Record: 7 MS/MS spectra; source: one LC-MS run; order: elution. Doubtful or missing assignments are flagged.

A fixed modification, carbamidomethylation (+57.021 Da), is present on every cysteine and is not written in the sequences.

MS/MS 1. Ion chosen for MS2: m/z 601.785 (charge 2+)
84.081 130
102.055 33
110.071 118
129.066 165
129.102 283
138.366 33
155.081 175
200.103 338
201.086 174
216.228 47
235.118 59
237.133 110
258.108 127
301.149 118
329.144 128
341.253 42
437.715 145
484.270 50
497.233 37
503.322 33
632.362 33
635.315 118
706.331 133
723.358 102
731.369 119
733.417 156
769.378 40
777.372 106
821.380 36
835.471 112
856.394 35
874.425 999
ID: AGAEPASEREVS, probability 90%
Peak annotations: 706.331 -> y6; 777.372 -> y7; 874.425 -> y8; 437.715 -> y8(2+); 129.066 -> b2; 200.103 -> b3; 329.144 -> b4; 497.233 -> b6; 301.149 -> a4; 201.086 -> AE internal; 258.108 -> GAE internal; 102.055 -> Imm-E

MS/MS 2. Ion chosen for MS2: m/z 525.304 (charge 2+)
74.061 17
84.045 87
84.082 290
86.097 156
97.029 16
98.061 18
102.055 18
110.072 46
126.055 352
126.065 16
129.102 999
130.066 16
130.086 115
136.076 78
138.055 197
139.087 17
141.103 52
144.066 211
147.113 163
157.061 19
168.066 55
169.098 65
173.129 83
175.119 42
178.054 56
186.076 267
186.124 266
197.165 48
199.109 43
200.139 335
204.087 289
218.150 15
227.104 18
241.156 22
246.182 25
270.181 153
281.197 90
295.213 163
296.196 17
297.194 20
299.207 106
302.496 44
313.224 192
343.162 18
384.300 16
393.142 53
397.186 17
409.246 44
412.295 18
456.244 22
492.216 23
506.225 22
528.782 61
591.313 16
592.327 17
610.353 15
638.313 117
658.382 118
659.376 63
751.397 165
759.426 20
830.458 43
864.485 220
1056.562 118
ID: KGLLSEM(ox)KK, probability 95%
Peak annotations: 147.113 -> y1; 638.313 -> y5; 751.397 -> y6; 864.485 -> y7; 186.124 -> b2; 299.207 -> b3; 412.295 -> b4; 129.102 -> y1-18; 130.086 -> y1-17; 169.098 -> b2-17; 281.197 -> b3-18; 241.156 -> b5-18(2+); 610.353 -> b6-18; 492.216 -> SEM(ox)K internal; 84.045 -> Imm-E-18; 84.082 -> Imm-K-17; 86.097 -> Imm-L/I; 102.055 -> Imm-E

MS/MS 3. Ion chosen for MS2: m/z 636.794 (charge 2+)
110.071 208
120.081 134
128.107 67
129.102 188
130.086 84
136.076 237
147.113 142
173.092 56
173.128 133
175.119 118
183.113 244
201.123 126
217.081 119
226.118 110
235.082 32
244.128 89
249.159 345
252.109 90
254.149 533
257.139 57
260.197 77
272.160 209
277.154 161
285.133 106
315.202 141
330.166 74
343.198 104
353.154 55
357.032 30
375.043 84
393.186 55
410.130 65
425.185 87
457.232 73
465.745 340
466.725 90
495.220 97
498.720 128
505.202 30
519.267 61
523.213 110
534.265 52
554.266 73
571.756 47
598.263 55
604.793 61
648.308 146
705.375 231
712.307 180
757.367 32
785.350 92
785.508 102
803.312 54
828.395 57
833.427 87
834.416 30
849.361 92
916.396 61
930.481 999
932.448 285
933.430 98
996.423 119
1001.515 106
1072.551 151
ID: YIFHNFM(ox)ER, probability 99%
Peak annotations: 175.119 -> y1; 598.263 -> y4; 712.307 -> y5; 849.361 -> y6; 425.185 -> y6(2+); 996.423 -> y7; 498.720 -> y7(2+); 277.154 -> b2; 534.265 -> y4-64; 648.308 -> y5-64; 393.186 -> y6-64(2+); 249.159 -> a2; 604.793 -> p-64(2+); 110.071 -> Imm-H; 120.081 -> Imm-F; 136.076 -> Imm-Y

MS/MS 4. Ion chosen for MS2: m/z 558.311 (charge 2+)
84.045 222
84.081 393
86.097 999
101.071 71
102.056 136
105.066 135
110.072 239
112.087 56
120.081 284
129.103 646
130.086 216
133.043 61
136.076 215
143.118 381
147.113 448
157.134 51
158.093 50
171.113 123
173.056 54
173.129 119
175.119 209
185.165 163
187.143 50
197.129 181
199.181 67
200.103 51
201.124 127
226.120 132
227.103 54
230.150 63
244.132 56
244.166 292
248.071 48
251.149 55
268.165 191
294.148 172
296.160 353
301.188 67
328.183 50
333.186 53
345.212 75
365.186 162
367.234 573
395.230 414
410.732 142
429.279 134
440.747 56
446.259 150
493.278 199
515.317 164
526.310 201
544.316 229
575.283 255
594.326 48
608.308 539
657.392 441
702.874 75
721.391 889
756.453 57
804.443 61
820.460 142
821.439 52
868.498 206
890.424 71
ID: (pyro)-QLAVLDKAM(ox)K, probability 99%
Peak annotations: 147.113 -> y1; 294.148 -> y2; 365.186 -> y3; 493.278 -> y4; 608.308 -> y5; 721.391 -> y6; 820.460 -> y7; 410.732 -> y7(2+); 446.259 -> y8(2+); 296.160 -> b3; 395.230 -> b4; 129.103 -> y1-18; 130.086 -> y1-17; 230.150 -> y2-64; 301.188 -> y3-64; 429.279 -> y4-64; 657.392 -> y6-64; 84.045 -> a1; 197.129 -> a2; 268.165 -> a3; 367.234 -> a4; 526.310 -> p-64(2+); 143.118 -> AV-28 internal; 171.113 -> AV internal; 84.081 -> Imm-K-17; 86.097 -> Imm-L/I; 101.071 -> Imm-Q

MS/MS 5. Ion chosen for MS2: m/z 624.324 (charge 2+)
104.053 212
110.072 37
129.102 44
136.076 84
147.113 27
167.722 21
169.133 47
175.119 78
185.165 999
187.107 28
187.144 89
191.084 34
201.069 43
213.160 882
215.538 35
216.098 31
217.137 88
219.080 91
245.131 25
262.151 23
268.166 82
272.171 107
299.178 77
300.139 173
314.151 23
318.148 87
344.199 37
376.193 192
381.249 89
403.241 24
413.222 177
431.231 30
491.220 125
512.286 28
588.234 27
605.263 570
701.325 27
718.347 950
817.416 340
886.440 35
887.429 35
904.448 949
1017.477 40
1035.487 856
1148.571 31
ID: VLMSVLNDNSR, probability 99%
Peak annotations: 175.119 -> y1; 262.151 -> y2; 376.193 -> y3; 491.220 -> y4; 605.263 -> y5; 718.347 -> y6; 817.416 -> y7; 904.448 -> y8; 1035.487 -> y9; 1148.571 -> y10; 213.160 -> b2; 344.199 -> b3; 431.231 -> b4; 588.234 -> y5-17; 701.325 -> y6-17; 886.440 -> y8-18; 1017.477 -> y9-18; 413.222 -> b4-18; 512.286 -> b5-18; 185.165 -> a2; 187.107 -> SV internal; 191.084 -> MS-28 internal; 201.069 -> MS-18 internal; 217.137 -> LM-28 internal; 219.080 -> MS internal; 245.131 -> LM internal; 300.139 -> MSV-18 internal; 318.148 -> MSV internal; 104.053 -> Imm-M

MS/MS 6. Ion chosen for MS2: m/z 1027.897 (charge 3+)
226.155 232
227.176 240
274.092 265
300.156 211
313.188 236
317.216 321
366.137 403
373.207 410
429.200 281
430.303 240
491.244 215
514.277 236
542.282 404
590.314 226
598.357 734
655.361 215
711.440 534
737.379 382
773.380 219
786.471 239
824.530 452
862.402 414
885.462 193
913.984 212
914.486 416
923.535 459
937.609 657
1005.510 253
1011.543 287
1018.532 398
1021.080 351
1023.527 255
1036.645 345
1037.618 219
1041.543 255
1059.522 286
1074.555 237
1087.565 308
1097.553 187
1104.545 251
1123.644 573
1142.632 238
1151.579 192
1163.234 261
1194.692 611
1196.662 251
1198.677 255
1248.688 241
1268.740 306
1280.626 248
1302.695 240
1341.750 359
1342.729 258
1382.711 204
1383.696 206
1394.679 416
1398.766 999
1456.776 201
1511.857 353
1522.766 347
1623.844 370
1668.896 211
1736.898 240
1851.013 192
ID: no confident match

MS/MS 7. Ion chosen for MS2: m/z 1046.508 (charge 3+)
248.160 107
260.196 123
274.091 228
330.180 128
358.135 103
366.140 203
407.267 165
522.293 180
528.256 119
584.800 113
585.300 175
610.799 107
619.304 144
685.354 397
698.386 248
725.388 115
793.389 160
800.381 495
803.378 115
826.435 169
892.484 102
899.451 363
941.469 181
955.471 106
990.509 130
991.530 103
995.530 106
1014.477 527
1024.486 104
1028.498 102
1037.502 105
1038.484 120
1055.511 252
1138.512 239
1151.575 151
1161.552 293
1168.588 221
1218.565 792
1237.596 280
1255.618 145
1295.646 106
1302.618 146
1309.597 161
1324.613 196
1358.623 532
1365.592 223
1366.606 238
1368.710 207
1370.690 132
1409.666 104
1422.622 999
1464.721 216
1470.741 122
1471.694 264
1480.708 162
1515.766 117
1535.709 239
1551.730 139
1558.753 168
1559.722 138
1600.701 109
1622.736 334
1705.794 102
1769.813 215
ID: NVKENIQDNISLFSLGM(ox)GFDVDYDFLK, probability 99%
Peak annotations: 260.196 -> y2; 407.267 -> y3; 522.293 -> y4; 685.354 -> y5; 800.381 -> y6; 899.451 -> y7; 1014.477 -> y8; 1161.552 -> y9; 1218.565 -> y10; 1365.592 -> y11; 1422.622 -> y12; 1535.709 -> y13; 1622.736 -> y14; 1769.813 -> y15; 585.300 -> b5; 698.386 -> b6; 826.435 -> b7; 941.469 -> b8; 1055.511 -> b9; 528.256 -> b9(2+); 1168.588 -> b10; 584.800 -> b10(2+); 1255.618 -> b11; 1368.710 -> b12; 1515.766 -> b13; 1358.623 -> y12-64; 1037.502 -> b9-18; 1038.484 -> b9-17; 1151.575 -> b10-17; 619.304 -> b11-18(2+); 793.389 -> b14-17(2+); 358.135 -> QDN internal; 1366.606 -> y11 M+1

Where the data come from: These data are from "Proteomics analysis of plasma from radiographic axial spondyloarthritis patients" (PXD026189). Biological source: Homo sapiens. Conditions of this sample: material: depleted plasma; time: baseline; treatment: none (pre-treatment); clinical group: axial spondyloarthritis, non-responder. Proteolytic enzyme: trypsin. Tandem mass spectra were obtained on Q Exactive HF.